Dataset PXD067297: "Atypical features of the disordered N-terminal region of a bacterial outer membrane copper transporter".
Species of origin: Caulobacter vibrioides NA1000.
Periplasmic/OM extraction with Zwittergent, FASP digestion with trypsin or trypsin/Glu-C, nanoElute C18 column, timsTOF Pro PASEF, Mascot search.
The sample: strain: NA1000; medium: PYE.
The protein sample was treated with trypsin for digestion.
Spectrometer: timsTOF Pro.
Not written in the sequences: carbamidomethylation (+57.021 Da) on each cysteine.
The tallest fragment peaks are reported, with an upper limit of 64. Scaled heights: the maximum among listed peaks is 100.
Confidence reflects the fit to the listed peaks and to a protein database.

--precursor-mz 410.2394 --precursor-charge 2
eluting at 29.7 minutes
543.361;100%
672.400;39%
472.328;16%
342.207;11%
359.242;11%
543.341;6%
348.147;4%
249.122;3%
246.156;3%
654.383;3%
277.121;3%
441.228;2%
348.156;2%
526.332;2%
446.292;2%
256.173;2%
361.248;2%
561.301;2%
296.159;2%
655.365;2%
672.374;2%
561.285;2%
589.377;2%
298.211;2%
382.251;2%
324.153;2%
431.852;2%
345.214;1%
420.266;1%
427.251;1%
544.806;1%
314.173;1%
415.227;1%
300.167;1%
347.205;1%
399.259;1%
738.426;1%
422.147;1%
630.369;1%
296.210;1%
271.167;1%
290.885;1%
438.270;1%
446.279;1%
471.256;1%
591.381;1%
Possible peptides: {"FEAILAR": "moderate, 80%", "FEALIAR": "very weak, 20%"}
These differ only by I and L, which have the same mass.
Measured neutral mass: 818.464 Da
Marked peaks under the best match: [(246.156, "y2"), (249.122, "a2"), (277.121, "b2"), (296.159, "int(EAI-H2O)"), (298.211, "int(AIL)"), (314.173, "int(EAI)"), (348.156, "b3"), (359.242, "y3"), (472.328, "y4"), (526.332, "y5-NH3"), (543.361, "y5"), (654.383, "y6-H2O"), (655.365, "y6-NH3"), (672.400, "y6")]